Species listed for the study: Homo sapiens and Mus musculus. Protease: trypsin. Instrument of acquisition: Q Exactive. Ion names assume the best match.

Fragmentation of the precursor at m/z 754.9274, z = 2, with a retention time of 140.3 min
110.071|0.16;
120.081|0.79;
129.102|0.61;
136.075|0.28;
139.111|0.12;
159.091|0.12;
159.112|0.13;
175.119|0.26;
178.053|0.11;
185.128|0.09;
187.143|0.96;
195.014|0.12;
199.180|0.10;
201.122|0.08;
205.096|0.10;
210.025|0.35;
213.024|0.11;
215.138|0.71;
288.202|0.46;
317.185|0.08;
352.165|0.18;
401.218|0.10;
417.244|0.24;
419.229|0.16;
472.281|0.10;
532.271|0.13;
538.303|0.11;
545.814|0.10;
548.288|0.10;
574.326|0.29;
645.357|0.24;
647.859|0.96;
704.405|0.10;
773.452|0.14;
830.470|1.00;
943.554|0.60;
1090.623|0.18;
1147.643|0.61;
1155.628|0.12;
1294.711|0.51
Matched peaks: y_1 +R = 175.119; y_2 +L = 288.202; y_3 +E = 417.244; y_4 +D = 532.271; y_5 +I = 645.357; y_6 +K = 773.452; y_7 +G = 830.470; y_8 +L = 943.554; y_8^2+ = 472.281; y_9 +F = 1090.623; y_9^2+ = 545.814; y_10 +G = 1147.643; y_10^2+ = 574.326; y_11 +F = 1294.711; y_11^2+ = 647.859; y_12^2+ +L = 704.405; b_2 +TL = 215.138; b_4 +FG = 419.229; b_4-H2O = 401.218; b_5-H2O = 548.288; a_2 = 187.143; FG internal = 205.096; FGF internal = 352.165; imm(F) = 120.081
Possible identities: {"TLFGFLGKIDELR": 0.99}
Mods: none | Elemental formula: C71H113N17O19 | Mass error: +0.3 ppm | Matched intensity: 77% | Bonds covered: 12 of 12 | Observed mass: 1507.840 Da | Residues whose order the peaks leave open: none